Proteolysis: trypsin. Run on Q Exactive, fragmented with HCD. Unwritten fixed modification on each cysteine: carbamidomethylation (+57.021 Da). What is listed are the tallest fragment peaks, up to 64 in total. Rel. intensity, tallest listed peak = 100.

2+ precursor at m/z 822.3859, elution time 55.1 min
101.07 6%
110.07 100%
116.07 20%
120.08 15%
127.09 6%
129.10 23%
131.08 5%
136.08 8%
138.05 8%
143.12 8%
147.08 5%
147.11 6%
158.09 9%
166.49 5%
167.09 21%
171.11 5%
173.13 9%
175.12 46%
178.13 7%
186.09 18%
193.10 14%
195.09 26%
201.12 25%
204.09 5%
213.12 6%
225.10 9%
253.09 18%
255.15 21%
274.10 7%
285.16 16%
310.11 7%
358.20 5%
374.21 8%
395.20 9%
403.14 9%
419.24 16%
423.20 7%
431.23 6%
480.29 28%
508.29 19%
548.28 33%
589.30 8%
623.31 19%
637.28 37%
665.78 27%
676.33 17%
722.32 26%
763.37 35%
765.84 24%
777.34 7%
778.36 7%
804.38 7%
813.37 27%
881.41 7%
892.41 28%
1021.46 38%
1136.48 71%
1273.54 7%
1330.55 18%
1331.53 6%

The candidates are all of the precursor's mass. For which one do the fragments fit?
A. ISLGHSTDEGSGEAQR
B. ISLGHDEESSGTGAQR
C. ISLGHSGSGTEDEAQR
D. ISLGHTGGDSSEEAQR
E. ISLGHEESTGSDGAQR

B. Counting the matched b and y ions gives 11 for A, 19 for B, 11 for C, 11 for D and 12 for E.

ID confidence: high, 99%
Fragment matches: 175.12 = y1, 374.21 = y3, 431.23 = y4, 589.30 = y6, 676.33 = y7, 763.37 = y8, 892.41 = y9, 1021.46 = y10, 1136.48 = y11, 1273.54 = y12, 637.28 = y12²⁺, 1330.55 = y13, 665.78 = y13²⁺, 722.32 = y14²⁺, 765.84 = y15²⁺, 201.12 = b2, 508.29 = b5, 623.31 = b6, 881.41 = b8, 158.09 = y1-NH3, 173.13 = a2, 480.29 = a5, 813.37 = parent-H2O²⁺, 143.12 = internal LG-CO, 167.09 = internal GH-CO, 171.11 = internal LG, 195.09 = internal GH, 225.10 = internal HD-CO, 253.09 = internal HD, 310.11 = internal GHD, 395.20 = internal SLGH, 423.20 = internal LGHD, 101.07 = Q immonium, 110.07 = H immonium